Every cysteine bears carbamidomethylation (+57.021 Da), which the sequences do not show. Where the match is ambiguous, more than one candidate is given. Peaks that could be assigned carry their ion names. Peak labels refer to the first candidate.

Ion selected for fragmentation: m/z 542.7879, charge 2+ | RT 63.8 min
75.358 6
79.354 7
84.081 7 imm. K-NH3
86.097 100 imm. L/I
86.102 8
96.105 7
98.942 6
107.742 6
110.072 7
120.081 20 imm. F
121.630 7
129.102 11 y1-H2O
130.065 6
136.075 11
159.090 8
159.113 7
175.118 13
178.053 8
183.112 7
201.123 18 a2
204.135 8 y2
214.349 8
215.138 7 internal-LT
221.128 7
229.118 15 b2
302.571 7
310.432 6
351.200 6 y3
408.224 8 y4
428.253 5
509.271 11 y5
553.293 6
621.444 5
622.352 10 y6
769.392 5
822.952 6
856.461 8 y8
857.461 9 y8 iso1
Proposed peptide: IDSFLTGFGK
How sure: confident
Mods: none; Molecular formula: C51H77N11O15; Mass error: +1.1 ppm; Share of listed intensity explained: 58%; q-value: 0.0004; Residues the ladder does not order: I1-D2, S3-F4, G9-K10

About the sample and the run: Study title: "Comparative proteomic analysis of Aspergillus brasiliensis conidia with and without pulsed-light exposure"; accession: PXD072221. Origin (species): Aspergillus brasiliensis CBS 101740. The sample: strain: CBS 101740; material: conidia; treatment: untreated control; dose: 0 J/cm2. Enzyme: trypsin. The measurements were made on Q Exactive HF.